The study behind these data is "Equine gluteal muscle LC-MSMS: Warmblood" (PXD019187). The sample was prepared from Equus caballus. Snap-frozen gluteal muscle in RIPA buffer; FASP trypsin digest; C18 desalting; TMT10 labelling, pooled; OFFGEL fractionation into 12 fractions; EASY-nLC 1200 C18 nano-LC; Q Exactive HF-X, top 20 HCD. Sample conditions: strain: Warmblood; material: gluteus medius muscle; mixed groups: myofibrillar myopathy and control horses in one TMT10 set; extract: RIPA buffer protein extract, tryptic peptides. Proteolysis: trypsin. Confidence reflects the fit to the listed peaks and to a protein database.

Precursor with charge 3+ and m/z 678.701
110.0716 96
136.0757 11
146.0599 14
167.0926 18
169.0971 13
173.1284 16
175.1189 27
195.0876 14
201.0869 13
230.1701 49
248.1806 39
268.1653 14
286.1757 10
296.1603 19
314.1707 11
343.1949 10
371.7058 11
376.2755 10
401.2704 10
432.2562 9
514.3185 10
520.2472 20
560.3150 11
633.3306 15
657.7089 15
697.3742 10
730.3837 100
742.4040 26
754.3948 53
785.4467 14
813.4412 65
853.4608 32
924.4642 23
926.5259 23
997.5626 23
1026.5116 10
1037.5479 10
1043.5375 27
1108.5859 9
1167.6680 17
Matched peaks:
110.0716: immonium H
167.0926: internal GH-CO
175.1189: y1
195.0876: internal GH
230.1701: whole tag
268.1653: internal PLG
514.3185: b3
520.2472: y6
633.3306: y7
730.3837: y8
742.4040: b6
785.4467: a7
813.4412: b7
924.4642: y10
926.5259: b8
997.5626: b9
1037.5479: y11
1108.5859: y12
1167.6680: b11
Candidate peptides: {"[TMT6plex]-ANVNGGAIALGHPLGGSGSR": 0.99}
Molecular formula: C83[13C]4H145N28[15N]O27; Share of listed intensity explained: 62%; Bond coverage: 11 of 19